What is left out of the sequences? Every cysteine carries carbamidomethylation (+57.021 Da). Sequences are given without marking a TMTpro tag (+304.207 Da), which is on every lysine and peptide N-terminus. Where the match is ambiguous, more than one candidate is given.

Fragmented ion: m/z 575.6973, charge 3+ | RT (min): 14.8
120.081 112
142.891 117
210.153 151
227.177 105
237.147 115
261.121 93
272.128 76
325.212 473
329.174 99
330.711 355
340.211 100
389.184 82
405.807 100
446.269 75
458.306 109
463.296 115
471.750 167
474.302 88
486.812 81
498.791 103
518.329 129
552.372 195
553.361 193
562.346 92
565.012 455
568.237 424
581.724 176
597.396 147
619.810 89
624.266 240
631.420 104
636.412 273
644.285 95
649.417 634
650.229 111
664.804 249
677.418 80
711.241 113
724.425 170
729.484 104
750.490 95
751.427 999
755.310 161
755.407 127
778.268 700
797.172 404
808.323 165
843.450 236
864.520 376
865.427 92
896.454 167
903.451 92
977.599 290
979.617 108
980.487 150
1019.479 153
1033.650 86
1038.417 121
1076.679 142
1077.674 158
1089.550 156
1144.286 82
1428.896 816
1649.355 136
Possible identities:
- FLADLLVPTK: very high, 98%
PTMs: only the fixed ones
Mass error: -1.9 ppm
Matched intensity: 29%
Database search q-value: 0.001
From protein: Glutathione S-transferase LANCL1 (LANCL1, O43813)
Position in protein: 382-391
Organism: Homo sapiens
Annotated peaks:
120.081 112 Imm-F
142.891 117 n/a
210.153 151 n/a
227.177 105 n/a
237.147 115 n/a
261.121 93 n/a
272.128 76 n/a
325.212 473 y3++
329.174 99 n/a
330.711 355 n/a
340.211 100 n/a
389.184 82 n/a
405.807 100 n/a
446.269 75 n/a
458.306 109 n/a
463.296 115 n/a
471.750 167 n/a
474.302 88 n/a
486.812 81 n/a
498.791 103 n/a
518.329 129 n/a
552.372 195 y2+
553.361 193 n/a
562.346 92 n/a
565.012 455 n/a
568.237 424 n/a
581.724 176 n/a
597.396 147 n/a
619.810 89 n/a
624.266 240 n/a
631.420 104 y3-H2O+
636.412 273 b3+
644.285 95 n/a
649.417 634 y3+
650.229 111 n/a
664.804 249 n/a
677.418 80 n/a
711.241 113 n/a
724.425 170 n/a
729.484 104 n/a
750.490 95 n/a
751.427 999 b4+
755.310 161 n/a
755.407 127 n/a
778.268 700 n/a
797.172 404 n/a
808.323 165 n/a
843.450 236 n/a
864.520 376 b5+
865.427 92 n/a
896.454 167 n/a
903.451 92 n/a
977.599 290 b6+
979.617 108 n/a
980.487 150 n/a
1019.479 153 n/a
1033.650 86 n/a
1038.417 121 n/a
1076.679 142 b7+
1077.674 158 b7+ M+1
1089.550 156 n/a
1144.286 82 n/a
1428.896 816 n/a
1649.355 136 n/a

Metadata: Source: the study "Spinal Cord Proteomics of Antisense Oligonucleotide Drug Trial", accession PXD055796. Organism: Homo sapiens. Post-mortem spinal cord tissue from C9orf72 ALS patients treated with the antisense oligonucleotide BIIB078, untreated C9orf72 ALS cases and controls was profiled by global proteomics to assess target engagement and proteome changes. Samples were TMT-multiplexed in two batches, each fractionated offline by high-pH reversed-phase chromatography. Recorded for this sample: run type: fraction series; material: spinal cord tissue; extract: high-pH reversed-phase peptide fraction; fraction: 43. Protease for the digest: trypsin. The measurements used Orbitrap Astral as the mass spectrometer and HCD for fragmentation.